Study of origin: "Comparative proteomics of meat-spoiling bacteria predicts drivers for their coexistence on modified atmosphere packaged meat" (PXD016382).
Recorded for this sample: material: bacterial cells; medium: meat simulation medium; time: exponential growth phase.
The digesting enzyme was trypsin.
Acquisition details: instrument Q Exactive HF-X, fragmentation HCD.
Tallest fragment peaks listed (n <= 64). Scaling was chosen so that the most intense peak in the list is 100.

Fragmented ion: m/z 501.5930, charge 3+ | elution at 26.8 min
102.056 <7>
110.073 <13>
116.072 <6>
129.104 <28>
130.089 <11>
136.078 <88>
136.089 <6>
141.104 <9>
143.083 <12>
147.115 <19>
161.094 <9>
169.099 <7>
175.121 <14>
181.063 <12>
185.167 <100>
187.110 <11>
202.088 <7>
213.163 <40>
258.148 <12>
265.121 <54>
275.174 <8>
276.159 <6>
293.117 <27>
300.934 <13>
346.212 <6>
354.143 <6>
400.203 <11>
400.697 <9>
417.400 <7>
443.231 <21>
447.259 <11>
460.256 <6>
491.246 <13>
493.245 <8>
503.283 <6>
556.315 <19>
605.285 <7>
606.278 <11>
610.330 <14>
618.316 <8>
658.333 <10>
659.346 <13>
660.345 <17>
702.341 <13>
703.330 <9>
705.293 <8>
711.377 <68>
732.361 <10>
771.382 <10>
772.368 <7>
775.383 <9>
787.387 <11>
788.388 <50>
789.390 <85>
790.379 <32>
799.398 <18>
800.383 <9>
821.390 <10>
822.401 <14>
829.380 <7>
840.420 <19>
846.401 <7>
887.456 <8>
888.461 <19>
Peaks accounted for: [(147.115, "y1"), (276.159, "y2"), (503.283, "y4"), (618.316, "y5"), (732.361, "y6"), (846.401, "y7"), (443.231, "b4"), (556.315, "b5"), (129.104, "y1-18"), (130.089, "y1-17"), (258.148, "y2-18"), (829.380, "y7-17"), (102.056, "Imm-E")]
Call: KNEAITNNDNIEK
Est. probability: 90%
Modified residues: none
Molecular formula: C61H103N19O25
Theoretical neutral mass: 1501.7372 Da
Precursor mass error: +13.2 ppm
Protein match: Transcription termination/antitermination protein NusG (nusG, A0A9Q3XSH6)
Location: 12-24
Organism: Leuconostoc gasicomitatum
Precursor neutral mass: 1501.757 Da
Peptide ends: one end was not made by the enzyme